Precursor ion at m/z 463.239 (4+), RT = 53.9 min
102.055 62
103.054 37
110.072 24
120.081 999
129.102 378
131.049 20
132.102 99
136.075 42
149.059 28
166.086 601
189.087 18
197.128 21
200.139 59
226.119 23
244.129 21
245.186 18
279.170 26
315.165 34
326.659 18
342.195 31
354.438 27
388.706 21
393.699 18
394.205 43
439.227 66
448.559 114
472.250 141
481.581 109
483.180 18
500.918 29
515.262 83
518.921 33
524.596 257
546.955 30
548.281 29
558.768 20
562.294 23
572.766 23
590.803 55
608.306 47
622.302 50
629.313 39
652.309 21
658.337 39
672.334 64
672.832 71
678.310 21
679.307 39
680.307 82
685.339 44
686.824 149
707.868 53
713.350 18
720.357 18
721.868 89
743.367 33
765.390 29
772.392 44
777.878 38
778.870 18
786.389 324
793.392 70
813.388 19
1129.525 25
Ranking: {"AKDKANMQHRYVELF": 0.99}
PTMs: none | Intensity explained: 60% | Bond coverage: 7 of 14 | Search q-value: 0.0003 | Organism: Homo sapiens | Measured neutral mass: 1848.927 Da | Order not fixed by the main ion series: A1-K2, K4-R10
Fragment assignments: 102.055: immonium E, 110.072: immonium H, 120.081: immonium F, 136.075: immonium Y, 166.086: y1, 200.139: b2, 244.129: int. KD, 279.170: y2, 315.165: b3, 394.205: b10+++, 448.559: b11+++, 481.581: b12+++, 524.596: b13+++, 548.281: int. RYVE, 562.294: b14+++, 590.803: b10++, 672.334: b11++, 672.832: b11++ isotope, 713.350: b12-NH3++, 721.868: b12++, 777.878: b13-NH3++, 786.389: b13++

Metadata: Sampled organism(s): Homo sapiens. Sarkosyl-insoluble filaments, HFIP disassembly, urea, reduction/alkylation, chymotrypsin digestion, STAGE-tip fractionation (5-60% MeCN), nanoLC C18, Q Exactive Plus, DDA top15. Experimental condition: material: prefrontal cortex, sarkosyl-insoluble filament extract; clinical group: FTLD-TDP type C; extract: sarkosyl-insoluble, chymotrypsin digest; fraction: 1. Cleaved with chymotrypsin. Data were collected with HCD fragmentation on Q Exactive Plus.